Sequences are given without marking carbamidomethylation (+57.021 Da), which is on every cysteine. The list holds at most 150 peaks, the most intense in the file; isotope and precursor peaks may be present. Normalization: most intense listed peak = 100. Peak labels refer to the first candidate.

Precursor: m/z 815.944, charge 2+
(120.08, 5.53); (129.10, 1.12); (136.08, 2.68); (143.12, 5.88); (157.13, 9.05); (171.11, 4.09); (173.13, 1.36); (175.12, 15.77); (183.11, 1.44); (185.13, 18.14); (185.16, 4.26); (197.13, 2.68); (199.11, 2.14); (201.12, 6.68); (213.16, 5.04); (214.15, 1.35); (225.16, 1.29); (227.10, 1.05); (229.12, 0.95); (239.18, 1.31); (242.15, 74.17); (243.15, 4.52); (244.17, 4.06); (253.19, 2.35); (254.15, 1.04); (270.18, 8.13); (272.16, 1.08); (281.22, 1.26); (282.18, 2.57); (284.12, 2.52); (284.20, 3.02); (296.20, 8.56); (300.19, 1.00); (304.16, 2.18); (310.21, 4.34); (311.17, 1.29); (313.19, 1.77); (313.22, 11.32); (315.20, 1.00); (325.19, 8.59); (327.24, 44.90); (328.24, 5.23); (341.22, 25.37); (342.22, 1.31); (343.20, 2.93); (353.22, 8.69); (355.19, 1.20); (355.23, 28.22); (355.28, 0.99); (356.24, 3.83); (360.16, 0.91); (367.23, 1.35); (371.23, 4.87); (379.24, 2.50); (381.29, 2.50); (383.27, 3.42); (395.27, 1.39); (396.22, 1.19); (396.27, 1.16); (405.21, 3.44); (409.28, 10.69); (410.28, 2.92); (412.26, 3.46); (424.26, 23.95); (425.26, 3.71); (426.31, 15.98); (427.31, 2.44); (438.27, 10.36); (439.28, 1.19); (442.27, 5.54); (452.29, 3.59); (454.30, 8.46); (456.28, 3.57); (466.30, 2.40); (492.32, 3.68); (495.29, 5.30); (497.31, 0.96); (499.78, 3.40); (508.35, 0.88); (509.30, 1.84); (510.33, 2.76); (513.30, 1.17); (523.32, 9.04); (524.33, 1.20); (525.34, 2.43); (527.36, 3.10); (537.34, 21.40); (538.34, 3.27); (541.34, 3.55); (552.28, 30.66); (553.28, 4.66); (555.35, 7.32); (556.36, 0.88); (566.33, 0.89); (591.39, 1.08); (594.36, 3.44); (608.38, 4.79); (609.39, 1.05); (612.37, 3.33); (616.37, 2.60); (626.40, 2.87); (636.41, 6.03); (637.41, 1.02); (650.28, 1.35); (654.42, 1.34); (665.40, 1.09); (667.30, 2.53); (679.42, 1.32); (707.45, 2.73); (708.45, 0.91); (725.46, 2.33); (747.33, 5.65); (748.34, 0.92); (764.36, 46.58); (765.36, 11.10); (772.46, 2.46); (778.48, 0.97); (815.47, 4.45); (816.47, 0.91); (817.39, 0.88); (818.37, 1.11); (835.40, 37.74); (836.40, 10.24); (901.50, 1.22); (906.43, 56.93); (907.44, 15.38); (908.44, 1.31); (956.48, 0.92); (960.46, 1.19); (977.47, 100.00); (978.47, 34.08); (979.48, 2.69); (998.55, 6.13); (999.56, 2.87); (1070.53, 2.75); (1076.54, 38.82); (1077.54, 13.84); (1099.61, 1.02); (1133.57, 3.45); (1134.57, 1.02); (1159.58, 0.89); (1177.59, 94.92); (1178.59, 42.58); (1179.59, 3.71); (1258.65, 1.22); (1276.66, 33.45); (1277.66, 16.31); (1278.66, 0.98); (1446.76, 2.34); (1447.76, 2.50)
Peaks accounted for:
  175.12 y1 +R
  304.16 y2 +E
  405.21 y3 +T
  552.28 y4 +F
  667.30 y5 +D
  764.36 y6 +P
  835.40 y7 +A
  906.43 y8 +A
  977.47 y9 +A
  1076.54 y10 +V
  1177.59 y11 +T
  1276.66 y12 +V
  1446.76 y14 +GL
  185.13 b2 +LA
  242.15 b3 +G
  355.23 b4 +L
  454.30 b5 +V
  555.35 b6 +T
  654.42 b7 +V
  725.46 b8 +A
  650.28 y5-NH3
  747.33 y6-NH3
  818.37 y7-NH3
  1159.58 y11-H2O
  1258.65 y12-H2O
  537.34 b6-H2O
  636.41 b7-H2O
  707.45 b8-H2O
  778.48 b9-H2O
  157.13 a2
  214.15 a3
  327.24 a4
  426.31 a5
  527.36 a6
  143.12 int. GL-CO
  171.11 int. GL
  173.13 int. VT-CO
  183.11 int. VT-H2O
  185.16 int. LV-CO
  201.12 int. VT
  213.16 int. LV
  254.15 int. TVA-H2O
  270.18 int. GLV
  272.16 int. TVA
  282.18 int. VTV-H2O
  284.12 int. APD
  300.19 int. VTV
  311.17 int. AAAP
  313.19 int. VAAA
  341.22 int. AGLV
  343.20 int. TVAA
  360.16 int. PDF
  371.23 int. GLVT
  120.08 immonium F
  243.15 b3 iso1
  328.24 a4 iso1
  342.22 int. AGLV iso1
  356.24 b4 iso1
  427.31 a5 iso1
  538.34 b6-H2O iso1
  553.28 y4 iso1
  556.36 b6 iso1
  637.41 b7-H2O iso1
  708.45 b8-H2O iso1
  748.34 y6-NH3 iso1
  765.36 y6 iso1
  836.40 y7 iso1
  907.44 y8 iso1
  908.44 y8 iso2
  978.47 y9 iso1
  979.48 y9 iso2
  1077.54 y10 iso1
  1178.59 y11 iso1
  1179.59 y11 iso2
  1277.66 y12 iso1
  1278.66 y12 iso2
  1447.76 y14 iso1
Likeliest peptide: LAGLVTVAAAPDFTER
Est. probability: 0.99
Backbone bonds with an ion: 14 of 15; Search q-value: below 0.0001; Protein match: Palmitoyl-protein thioesterase ABHD10, mitochondrial (Pden_0956, A1B0M3); Position in protein: 116-131; Protein's organism: Paracoccus denitrificans

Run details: The sample is from Paracoccus denitrificans PD1222. The sample: strain: PD1222; material: cells; time: mid-exponential phase; extract: SDS lysate, tryptic peptides (SP3). Digested with trypsin. The data come from Q Exactive.